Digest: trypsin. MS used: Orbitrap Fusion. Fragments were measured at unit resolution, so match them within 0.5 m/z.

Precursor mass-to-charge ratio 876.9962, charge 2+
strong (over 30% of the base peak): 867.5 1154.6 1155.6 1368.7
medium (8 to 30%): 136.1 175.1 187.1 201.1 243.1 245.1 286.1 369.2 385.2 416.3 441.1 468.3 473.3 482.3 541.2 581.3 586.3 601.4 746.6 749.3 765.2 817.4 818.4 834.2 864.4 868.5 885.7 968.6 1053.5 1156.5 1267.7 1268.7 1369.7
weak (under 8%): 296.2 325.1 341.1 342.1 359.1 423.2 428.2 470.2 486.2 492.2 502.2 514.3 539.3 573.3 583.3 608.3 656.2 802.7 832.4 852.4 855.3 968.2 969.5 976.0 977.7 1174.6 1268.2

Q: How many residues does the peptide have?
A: It contains 17 residues.

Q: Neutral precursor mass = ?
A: 1751.978 Da [(m/z − 1.00728) × 2].

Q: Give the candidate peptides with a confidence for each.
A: GDIVTIGETPLALIQGR [very strong]

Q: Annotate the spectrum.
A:
- 175.1: y1
- 286.1: b3
- 385.2: b4
- 468.3: b5-H2O
- 473.3: y4
- 486.2: b5
- 581.3: b6-H2O
- 586.3: y5
- 656.2: b7
- 867.5: y8
- 868.5: y8 iso1
- 968.6: y9
- 969.5: y9 iso1
- 1154.6: y11
- 1155.6: y11 iso1
- 1267.7: y12
- 1368.7: y13
- 1369.7: y13 iso1